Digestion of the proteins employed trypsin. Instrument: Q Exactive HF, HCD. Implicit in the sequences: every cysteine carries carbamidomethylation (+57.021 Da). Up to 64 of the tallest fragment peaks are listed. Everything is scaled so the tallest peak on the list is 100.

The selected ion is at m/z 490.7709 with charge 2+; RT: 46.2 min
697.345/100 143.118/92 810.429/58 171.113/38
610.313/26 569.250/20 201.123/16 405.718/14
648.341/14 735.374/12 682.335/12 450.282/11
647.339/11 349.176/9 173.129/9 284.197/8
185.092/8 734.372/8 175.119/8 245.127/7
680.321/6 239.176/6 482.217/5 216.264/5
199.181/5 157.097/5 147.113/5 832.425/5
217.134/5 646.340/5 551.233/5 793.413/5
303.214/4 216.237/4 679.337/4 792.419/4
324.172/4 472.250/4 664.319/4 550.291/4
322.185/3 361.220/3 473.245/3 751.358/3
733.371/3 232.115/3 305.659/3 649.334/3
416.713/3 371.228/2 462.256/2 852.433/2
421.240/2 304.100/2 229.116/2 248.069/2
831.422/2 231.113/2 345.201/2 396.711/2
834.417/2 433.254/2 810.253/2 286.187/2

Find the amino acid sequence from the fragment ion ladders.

A neutral mass of 979.527 Da follows from the precursor at m/z 490.7709 with charge 2+.

Stepping through the y ions from the C-terminus, beginning from water plus a proton (19.018):
y1 147.113: +128.095 = K
y2 303.214: +156.101 = R
y3 450.282: +147.068 = F
y4 610.313: +160.031 = C(+57.02)
y5 697.345: +87.032 = S
y6 810.429: +113.084 = L/I
Remaining mass between the last y ion and MH+: 170.11 = a gap that may be A + V, or G + L/I (this step gives no order)

Series: b; read from: N-terminus; start: a proton (1.007):
b2 171.113: +170.106 = a gap that may be A + V, or G + L/I (this step gives no order)
b3 284.197: +113.084 = L/I
b4 371.228: +87.031 = S

Together the steps give <gap 170.106>LSCFRK, with each open stretch written as its mass. Any L could be I.

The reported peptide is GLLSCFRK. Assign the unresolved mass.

GL accounts for the 170.106 gap (calc. 170.106).
Whole peptide: calculated 979.527 Da, measured 979.527.

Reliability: 99%
Ion assignments: 143.118 -> a(2), 147.113 -> y(1), 171.113 -> b(2), 173.129 -> int. LS-CO, 201.123 -> int. LS, 248.069 -> int. SC, 284.197 -> b(3), 286.187 -> y(2)-NH3, 303.214 -> y(2), 305.659 -> y(4)++, 349.176 -> y(5)++, 371.228 -> b(4), 396.711 -> y(6)-H2O++, 405.718 -> y(6)++, 433.254 -> y(3)-NH3, 450.282 -> y(3), 462.256 -> y(7)++, 610.313 -> y(4), 679.337 -> y(5)-H2O, 680.321 -> y(5)-NH3, 697.345 -> y(5), 792.419 -> y(6)-H2O, 810.429 -> y(6)